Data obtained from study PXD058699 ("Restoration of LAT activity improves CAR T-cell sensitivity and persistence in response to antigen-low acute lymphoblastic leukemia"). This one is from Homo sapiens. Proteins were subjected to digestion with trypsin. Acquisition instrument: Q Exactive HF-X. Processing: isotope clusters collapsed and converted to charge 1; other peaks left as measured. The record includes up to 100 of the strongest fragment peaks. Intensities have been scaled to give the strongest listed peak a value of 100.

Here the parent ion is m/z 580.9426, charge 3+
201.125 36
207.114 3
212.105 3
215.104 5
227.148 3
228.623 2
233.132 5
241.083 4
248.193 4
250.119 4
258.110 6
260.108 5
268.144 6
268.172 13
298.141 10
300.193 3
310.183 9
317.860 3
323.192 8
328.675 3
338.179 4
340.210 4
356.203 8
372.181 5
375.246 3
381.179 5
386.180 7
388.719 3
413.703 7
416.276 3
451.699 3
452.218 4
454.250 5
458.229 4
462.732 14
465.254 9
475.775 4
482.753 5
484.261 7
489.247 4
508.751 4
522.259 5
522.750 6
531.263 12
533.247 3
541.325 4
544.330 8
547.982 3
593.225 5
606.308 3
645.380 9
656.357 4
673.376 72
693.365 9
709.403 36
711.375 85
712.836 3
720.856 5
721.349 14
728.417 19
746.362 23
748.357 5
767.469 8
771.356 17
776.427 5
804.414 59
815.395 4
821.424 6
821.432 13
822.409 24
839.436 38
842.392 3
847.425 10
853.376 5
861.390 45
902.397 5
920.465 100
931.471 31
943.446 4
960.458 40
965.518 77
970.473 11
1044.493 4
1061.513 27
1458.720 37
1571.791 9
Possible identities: {"ALS[+79.9663]R[+6.0201]QEMQEVQSSR[+6.0201]": "99%"}
PTMs: phosphorylation on S3, a heavy SILAC label on R4 and a heavy SILAC label on R14
Formula: C53[13C]12H114N23O28PS
Calculated monoisotopic mass: 1739.8065 Da
Mass error: -0.3 ppm
Intensity explained: 40%
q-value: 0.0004
Protein: Heterogeneous nuclear ribonucleoproteins A2/B1 (HNRNPA2B1, P22626)
Species: Homo sapiens
Observed mass: 1739.806 Da
Order taken from the database: A1-E6, E9-S12, S13-R14
Fragment matches:
mz,ion
233.132,y4-H2O^2+
268.172,y2
338.179,y3-NH3
386.180,b6^2+
416.276,b4-H3PO4
451.699,b7^2+
465.254,y4-H2O
531.263,b9-H3PO4^2+
544.330,b5-H3PO4
673.376,b6-H3PO4
693.365,y6-H2O
711.375,y6
771.356,b6
804.414,b7-H3PO4
821.424,y7-H2O
822.409,y7-NH3
839.436,y7
902.397,b7
970.473,y8
1061.513,b9-H3PO4
1458.720,y12-H3PO4
1571.791,y13-H3PO4